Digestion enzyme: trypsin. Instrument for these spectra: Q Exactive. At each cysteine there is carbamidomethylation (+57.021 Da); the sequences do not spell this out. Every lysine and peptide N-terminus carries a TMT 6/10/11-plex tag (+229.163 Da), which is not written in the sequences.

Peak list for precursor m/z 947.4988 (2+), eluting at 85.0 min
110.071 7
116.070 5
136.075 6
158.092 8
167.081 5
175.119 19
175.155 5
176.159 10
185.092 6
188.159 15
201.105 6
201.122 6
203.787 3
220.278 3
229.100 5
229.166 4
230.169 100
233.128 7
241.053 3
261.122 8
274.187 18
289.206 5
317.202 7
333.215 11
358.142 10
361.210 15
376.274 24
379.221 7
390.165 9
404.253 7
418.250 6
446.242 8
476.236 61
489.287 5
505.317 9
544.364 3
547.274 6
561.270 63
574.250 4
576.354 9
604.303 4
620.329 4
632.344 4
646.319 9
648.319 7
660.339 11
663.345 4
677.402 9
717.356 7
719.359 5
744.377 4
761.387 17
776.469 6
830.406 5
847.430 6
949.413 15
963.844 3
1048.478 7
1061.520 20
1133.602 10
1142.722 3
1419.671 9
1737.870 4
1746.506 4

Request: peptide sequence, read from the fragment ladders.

The precursor at m/z 947.4988 with charge 2+ has a neutral mass of 1892.983 Da.

Here is the y series, read from the C-terminus and starting from water plus a proton (19.018):
y1 376.274: +357.256 = K(+229.16)
y2 505.317: +129.043 = E
y3 576.354: +71.037 = A
y4 677.402: +101.048 = T
y5 776.469: +99.067 = V
y? 1133.602: +357.133 = an open gap
Delta (MH+ - last y): 760.39 = an open gap

Starting from a proton (1.007), the b series reads from the N-terminus:
b1 317.202: +316.195 = S with the terminal +229.16
b2 446.242: +129.040 = E
b3 561.270: +115.028 = D
b4 660.339: +99.069 = V
b5 761.387: +101.048 = T

Combined: SEDVT(357.133 Da)VTAEK. These steps give only the mass of each gap.

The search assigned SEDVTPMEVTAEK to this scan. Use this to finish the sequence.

357.133 = PME (calculated 357.136)
Total: 1892.981 Da calculated, 1892.983 Da from the precursor.

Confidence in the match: very strong
Assignments: [(230.169, "tag ion"), (289.206, "a1"), (317.202, "b1"), (358.142, "int(PME)"), (376.274, "y1"), (418.250, "a2"), (446.242, "b2"), (505.317, "y2"), (561.270, "b3"), (576.354, "y3"), (632.344, "a4"), (660.339, "b4"), (677.402, "y4"), (761.387, "b5"), (776.469, "y5"), (1133.602, "y8")]